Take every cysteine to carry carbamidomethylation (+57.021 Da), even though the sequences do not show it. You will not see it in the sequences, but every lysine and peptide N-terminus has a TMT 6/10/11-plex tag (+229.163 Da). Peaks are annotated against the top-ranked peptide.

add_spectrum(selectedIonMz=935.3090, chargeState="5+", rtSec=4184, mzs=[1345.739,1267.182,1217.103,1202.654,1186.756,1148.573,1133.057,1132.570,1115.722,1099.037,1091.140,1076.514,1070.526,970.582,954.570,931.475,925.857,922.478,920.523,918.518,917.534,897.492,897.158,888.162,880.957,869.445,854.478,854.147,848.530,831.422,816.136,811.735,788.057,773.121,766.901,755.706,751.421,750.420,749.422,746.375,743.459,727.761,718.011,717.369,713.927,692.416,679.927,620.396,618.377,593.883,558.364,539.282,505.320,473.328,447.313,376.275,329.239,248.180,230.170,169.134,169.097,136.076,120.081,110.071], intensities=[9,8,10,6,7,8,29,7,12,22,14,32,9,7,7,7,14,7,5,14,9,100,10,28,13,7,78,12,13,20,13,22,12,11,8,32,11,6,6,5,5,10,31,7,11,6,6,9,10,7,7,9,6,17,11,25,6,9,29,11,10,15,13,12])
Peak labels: 120.081 [immonium F], 136.076 [immonium Y], 230.170 [cleaved tag], 376.275 [y1+], 558.364 [y6++], 593.883 [y7++], 717.369 [b10++], 727.761 [y17+++], 743.459 [y10++], 766.901 [b11++], 831.422 [b12++], 848.530 [y12++], 880.957 [b13++], 922.478 [b14-H2O++], 931.475 [b14++], 970.582 [y14++], 1070.526 [b16++], 1091.140 [y17++], 1099.037 [b17++], 1115.722 [y6+], 1148.573 [b18++], 1186.756 [y7+]
Interpretation: FVPREEGPYEVEVTYDGVPVPGSPFPLEAVAPTKPSK (probable, 90%)
Modified residues: only the fixed ones; Chemical formula: C209[13C]12H338N45[15N]3O62; Calculated monoisotopic mass: 4671.5085 Da; Error: +0.0 ppm; Backbone bonds with an ion: 15 of 36; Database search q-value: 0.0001; Taxon: Mus musculus

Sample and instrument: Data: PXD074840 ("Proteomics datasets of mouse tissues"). Derived from Mus musculus. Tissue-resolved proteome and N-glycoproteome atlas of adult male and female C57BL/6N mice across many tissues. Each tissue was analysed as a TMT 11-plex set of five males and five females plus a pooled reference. Sample conditions: strain: C57BL/6N; sex: male and female mixed in TMT set. Cleaved with trypsin. Instrument and fragmentation method: Orbitrap Exploris 240, HCD.